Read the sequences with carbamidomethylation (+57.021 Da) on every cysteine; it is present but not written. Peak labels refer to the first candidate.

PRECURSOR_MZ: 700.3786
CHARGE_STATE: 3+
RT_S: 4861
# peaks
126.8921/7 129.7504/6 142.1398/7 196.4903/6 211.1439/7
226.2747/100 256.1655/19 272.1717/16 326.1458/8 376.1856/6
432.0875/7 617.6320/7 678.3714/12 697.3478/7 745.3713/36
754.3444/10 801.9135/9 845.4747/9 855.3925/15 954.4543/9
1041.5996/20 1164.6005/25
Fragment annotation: 256.1655 (b3), 272.1717 (y2), 326.1458 (PNN internal), 745.3713 (y13++), 754.3444 (y6), 801.9135 (y14++), 855.3925 (y7), 954.4543 (y8), 1164.6005 (y10)
What it could be: {"AALLGALPNNPLVTHDTEPR": "90%"}
Modifications: none
Elemental formula: C92H151N27O29
Monoisotopic mass: 2098.1171 Da
Share of listed intensity explained: 42%
Bond coverage: 8 of 19
From protein: Acyl-coenzyme A oxidase (CHLRE_05g232002v5, A0A2K3DRX6)
Protein's organism: Chlamydomonas reinhardtii
Precursor neutral mass: 2098.114 Da

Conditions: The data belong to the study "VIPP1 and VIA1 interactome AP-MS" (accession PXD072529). The study covers Synechocystis sp. PCC 6803 and Chlamydomonas reinhardtii. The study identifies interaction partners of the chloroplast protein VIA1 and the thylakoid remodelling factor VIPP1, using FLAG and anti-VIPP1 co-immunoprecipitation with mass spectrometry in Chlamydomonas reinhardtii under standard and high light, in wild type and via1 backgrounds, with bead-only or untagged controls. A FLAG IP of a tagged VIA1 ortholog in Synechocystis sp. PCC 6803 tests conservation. Experimental condition: extract: co-immunoprecipitation eluate, in-gel trypsin digest. Digest: trypsin. The fragmentation method was HCD.